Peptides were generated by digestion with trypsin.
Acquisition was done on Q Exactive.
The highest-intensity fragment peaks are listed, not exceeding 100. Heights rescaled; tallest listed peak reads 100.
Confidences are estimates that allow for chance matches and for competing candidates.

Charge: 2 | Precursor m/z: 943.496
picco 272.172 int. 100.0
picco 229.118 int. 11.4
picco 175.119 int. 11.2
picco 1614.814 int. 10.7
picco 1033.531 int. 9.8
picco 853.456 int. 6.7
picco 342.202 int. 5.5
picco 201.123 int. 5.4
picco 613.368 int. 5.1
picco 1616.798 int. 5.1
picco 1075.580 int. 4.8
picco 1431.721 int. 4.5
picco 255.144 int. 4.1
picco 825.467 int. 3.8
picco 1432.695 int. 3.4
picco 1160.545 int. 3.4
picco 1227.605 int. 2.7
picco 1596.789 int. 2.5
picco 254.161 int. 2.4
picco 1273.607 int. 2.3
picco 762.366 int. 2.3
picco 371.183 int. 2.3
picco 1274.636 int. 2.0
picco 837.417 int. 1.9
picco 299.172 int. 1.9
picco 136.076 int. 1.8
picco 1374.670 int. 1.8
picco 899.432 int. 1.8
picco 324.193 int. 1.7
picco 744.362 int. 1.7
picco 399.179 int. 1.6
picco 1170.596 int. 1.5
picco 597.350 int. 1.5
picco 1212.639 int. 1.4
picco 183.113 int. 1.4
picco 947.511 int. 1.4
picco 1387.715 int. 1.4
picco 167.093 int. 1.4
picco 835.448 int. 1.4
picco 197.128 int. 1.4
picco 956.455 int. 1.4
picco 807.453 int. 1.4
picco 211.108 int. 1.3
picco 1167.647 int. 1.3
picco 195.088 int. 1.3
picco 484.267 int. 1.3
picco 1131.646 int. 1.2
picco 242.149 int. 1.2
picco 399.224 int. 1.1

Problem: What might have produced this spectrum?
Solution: EVIIGFGHPVYTVSDPR - 0.99

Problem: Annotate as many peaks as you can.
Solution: 175.119 (y1 +R), 272.172 (y2 +P), 837.417 (y7), 1033.531 (y9 +PV), 1170.596 (y10 +H), 1227.605 (y11 +G), 1374.670 (y12 +F), 229.118 (b2 +EV), 342.202 (b3 +I), 853.456 (b8), 1212.639 (b11 +PVY), 1614.814 (b15), 254.161 (y2-H2O), 255.144 (y2-NH3), 211.108 (b2-H2O), 324.193 (b3-H2O), 835.448 (b8-H2O), 201.123 (a2), 825.467 (a8), 167.093 (internal GH-CO), 195.088 (internal GH), 197.128 (internal PV), 399.179 (internal GFGH), 136.076 (Imm-Y)

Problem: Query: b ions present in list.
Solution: b2, b3, b8, b11 and b15.